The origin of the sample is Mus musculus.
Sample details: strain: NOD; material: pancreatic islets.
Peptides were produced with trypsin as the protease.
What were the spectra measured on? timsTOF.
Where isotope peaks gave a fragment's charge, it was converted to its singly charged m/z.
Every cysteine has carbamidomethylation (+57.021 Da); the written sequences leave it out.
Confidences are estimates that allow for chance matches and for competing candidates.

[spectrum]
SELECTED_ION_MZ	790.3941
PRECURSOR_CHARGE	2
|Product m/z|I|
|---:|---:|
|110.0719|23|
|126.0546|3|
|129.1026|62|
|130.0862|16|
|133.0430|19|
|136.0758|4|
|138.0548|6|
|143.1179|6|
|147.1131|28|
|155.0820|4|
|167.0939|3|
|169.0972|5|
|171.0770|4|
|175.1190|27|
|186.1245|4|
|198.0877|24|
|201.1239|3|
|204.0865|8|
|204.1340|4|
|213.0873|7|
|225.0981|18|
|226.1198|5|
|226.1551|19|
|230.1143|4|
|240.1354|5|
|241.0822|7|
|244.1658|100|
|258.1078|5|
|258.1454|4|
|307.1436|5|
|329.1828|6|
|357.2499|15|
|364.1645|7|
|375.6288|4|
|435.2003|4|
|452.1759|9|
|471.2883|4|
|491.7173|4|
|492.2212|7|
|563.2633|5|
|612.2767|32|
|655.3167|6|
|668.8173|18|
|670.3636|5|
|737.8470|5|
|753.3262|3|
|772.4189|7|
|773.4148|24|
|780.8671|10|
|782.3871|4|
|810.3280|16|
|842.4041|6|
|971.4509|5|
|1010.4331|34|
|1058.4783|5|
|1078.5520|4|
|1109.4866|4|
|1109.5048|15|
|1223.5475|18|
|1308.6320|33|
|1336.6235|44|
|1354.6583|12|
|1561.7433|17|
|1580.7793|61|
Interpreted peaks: 244.1658 y2 | 129.1026 y1-18 | 1336.6235 b11 | 1010.4331 b8 | 1308.6320 a11 | 612.2767 b10^2 | 147.1131 y1 | 110.0719 imm(H) | 226.1551 y2-18 | 668.8173 b11^2 | 1223.5475 b10 | 130.0862 y1-17 | 357.2499 y3 | 1109.5048 b9 | 471.2883 y4
Interpretation: HRSEEENQVNLPK
How sure: 0.85
Alternatives: none found
Error: -0.9 ppm | Bonds covered: 5 of 12 | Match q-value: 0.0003 | Precursor neutral mass: 1578.774 Da